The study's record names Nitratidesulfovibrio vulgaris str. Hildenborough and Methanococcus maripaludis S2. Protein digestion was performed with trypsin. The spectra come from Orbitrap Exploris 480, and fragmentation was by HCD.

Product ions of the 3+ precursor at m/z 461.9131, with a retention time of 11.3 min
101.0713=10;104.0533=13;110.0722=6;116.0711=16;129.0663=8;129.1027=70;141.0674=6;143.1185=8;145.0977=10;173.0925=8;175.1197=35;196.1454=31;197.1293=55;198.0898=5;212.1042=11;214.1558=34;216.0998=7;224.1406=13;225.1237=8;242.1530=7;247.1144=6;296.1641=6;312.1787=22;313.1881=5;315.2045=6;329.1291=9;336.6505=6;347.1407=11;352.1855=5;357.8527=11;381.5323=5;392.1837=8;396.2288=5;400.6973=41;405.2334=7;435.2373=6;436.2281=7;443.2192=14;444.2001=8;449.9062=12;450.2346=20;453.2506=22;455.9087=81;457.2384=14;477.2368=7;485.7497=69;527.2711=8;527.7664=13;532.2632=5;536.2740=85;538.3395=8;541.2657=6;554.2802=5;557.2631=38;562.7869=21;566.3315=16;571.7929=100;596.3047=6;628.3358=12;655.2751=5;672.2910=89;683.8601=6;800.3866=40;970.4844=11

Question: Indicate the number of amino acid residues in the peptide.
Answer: Length: 12 residues.

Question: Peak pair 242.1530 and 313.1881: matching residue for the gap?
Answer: The gap comes to 71.0351. The residue that fits is alanine (A), residue mass 71.0371.

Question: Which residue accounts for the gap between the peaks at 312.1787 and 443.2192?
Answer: gap=131.0405; residue=methionine (M); residue mass=131.0405

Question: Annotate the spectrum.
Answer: 175.1197: y(1) +R, 312.1787: y(2) +H, 443.2192: y(3) +M, 557.2631: y(4) +N, 672.2910: y(5) +D, 336.6505: y(5)++, 800.3866: y(6) +K, 400.6973: y(6)++, 457.2384: y(7)++ +L, 970.4844: y(8) +G, 485.7497: y(8)++, 536.2740: y(9)++ +T, 357.8527: y(9)+++, 571.7929: y(10)++ +A, 381.5323: y(10)+++, 628.3358: y(11)++ +L, 242.1530: b(2) +QL, 313.1881: b(3) +A, 392.1837: y(6)-NH3++, 477.2368: y(8)-NH3++, 527.2711: y(9)-H2O++, 562.7869: y(10)-H2O++, 224.1406: b(2)-H2O, 225.1237: b(2)-NH3, 296.1641: b(3)-NH3, 396.2288: b(4)-H2O, 453.2506: b(5)-H2O, 566.3315: b(6)-H2O, 405.2334: b(8)-H2O++, 596.3047: b(11)-H2O++, 101.0713: a(1), 214.1558: a(2), 455.9087: precursor-H2O+++, 145.0977: int(AT-CO), 173.0925: int(AT), 104.0533: Imm-M, 110.0722: Imm-H

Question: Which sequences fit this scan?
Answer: QLATGLKDNMHR (prob. 99%)